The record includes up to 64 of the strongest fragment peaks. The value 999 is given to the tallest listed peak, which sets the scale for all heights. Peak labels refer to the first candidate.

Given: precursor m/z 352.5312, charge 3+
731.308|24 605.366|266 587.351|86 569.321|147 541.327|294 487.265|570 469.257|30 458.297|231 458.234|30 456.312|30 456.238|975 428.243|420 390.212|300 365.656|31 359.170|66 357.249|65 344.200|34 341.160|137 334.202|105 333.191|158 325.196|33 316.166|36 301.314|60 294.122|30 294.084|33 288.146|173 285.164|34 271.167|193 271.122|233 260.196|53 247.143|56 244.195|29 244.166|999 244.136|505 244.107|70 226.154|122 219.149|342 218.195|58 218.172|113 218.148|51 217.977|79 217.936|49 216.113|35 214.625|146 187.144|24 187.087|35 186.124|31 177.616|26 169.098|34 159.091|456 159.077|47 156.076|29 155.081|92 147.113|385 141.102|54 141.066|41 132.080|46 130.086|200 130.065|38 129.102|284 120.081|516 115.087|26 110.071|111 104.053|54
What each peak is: y1 = 147.113, y2 = 333.191, y3 = 390.212, y4 = 487.265, y4 2+ = 244.136, b2 = 288.146, b4 = 456.238, b5 = 569.321, b5 2+ = 285.164, y1-H2O = 129.102, y1-NH3 = 130.086, y2-NH3 = 316.166, y4-H2O = 469.257, b2-NH3 = 271.122, a4 = 428.243, a5 = 541.327, PA-CO internal = 141.102, PG internal = 155.081, PA internal = 169.098, GW-CO internal = 216.113, GW internal = 244.107, RPA internal = 325.196, PGW internal = 341.160, imm M = 104.053, imm W = 159.091
Putative peptide: MRPALPGWK, 99%
Theoretical neutral mass: 1054.5746 Da; Precursor error: -2.7 ppm; Share of listed intensity explained: 57%; Protein match: Phosphoenolpyruvate carboxykinase [GTP], mitochondrial (Pck2, Q8BH04); Observed mass: 1054.572 Da; Stretches of unproven order: M1-R2, P3-A4

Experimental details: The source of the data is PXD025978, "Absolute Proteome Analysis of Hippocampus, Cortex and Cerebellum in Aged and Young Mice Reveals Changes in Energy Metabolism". Source species: Mus musculus. The sample: strain: C57BL/10J; extract: SDS lysate, MED FASP LysC and trypsin digest. Enzyme used for proteolysis: trypsin. The peptide ions were fragmented by HCD; the mass spectrometer was Q Exactive HF.